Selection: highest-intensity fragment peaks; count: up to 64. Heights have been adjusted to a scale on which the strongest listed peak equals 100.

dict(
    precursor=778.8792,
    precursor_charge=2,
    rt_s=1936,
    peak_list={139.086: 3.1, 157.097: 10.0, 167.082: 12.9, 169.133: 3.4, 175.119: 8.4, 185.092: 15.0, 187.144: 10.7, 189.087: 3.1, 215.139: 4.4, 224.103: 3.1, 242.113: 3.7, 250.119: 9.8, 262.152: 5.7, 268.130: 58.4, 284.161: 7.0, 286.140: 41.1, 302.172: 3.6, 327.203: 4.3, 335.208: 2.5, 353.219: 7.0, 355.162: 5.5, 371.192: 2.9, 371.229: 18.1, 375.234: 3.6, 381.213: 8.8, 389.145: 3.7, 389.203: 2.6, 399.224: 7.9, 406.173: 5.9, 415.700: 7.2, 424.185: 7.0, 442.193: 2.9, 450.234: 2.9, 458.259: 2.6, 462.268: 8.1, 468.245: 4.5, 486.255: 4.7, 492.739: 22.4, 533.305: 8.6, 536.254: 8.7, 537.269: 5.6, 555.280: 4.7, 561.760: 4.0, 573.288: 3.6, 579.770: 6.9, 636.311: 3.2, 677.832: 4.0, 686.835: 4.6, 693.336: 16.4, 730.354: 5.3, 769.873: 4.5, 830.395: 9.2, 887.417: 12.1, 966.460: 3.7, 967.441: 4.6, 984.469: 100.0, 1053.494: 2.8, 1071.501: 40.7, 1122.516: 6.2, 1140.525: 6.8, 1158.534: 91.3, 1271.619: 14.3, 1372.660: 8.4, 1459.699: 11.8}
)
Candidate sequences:
* PSTISSPGHC(+57.02)ASLSR: 0.99
PTMs: carbamidomethylation on C10
Elemental formula: C63H105N21O23S
Calculated mass: 1555.7413 Da
Error: +1.6 ppm
Matched intensity: 90%
Bonds covered: 14 of 14
Protein's organism: Homo sapiens
Precursor neutral mass: 1555.744 Da
Order taken from the database: none
Assignments: 175.119 -> y1 | 262.152 -> y2 | 375.234 -> y3 | 462.268 -> y4 | 533.305 -> y5 | 693.336 -> y6 | 830.395 -> y7 | 415.700 -> y7++ | 887.417 -> y8 | 984.469 -> y9 | 492.739 -> y9++ | 1071.501 -> y10 | 536.254 -> y10++ | 1158.534 -> y11 | 579.770 -> y11++ | 1271.619 -> y12 | 636.311 -> y12++ | 1372.660 -> y13 | 686.835 -> y13++ | 1459.699 -> y14 | 730.354 -> y14++ | 185.092 -> b2 | 286.140 -> b3 | 399.224 -> b4 | 486.255 -> b5 | 573.288 -> b6 | 966.460 -> y9-H2O | 967.441 -> y9-NH3 | 1053.494 -> y10-H2O | 1140.525 -> y11-H2O | 677.832 -> y13-H2O++ | 167.082 -> b2-H2O | 268.130 -> b3-H2O | 381.213 -> b4-H2O | 468.245 -> b5-H2O | 555.280 -> b6-H2O | 157.097 -> a2 | 371.229 -> a4 | 458.259 -> a5 | 769.873 -> p-H2O++ | 187.144 -> internal TI-CO | 189.087 -> internal ST | 215.139 -> internal TI | 224.103 -> internal SPG-H2O | 242.113 -> internal SPG | 284.161 -> internal STI-H2O | 302.172 -> internal STI | 389.203 -> internal STIS

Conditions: Derived from Homo sapiens. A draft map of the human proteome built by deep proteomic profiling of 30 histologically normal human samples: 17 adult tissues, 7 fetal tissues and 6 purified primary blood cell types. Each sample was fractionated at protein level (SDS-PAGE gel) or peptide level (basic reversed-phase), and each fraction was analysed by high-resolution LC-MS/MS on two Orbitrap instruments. Sample conditions: clinical group: histologically normal; time: adult; material: pancreas; extract: basic reversed-phase peptide fractionation; method: basic reversed-phase fractionation, LTQ Orbitrap Elite; fraction: 01. Dissociation method: HCD.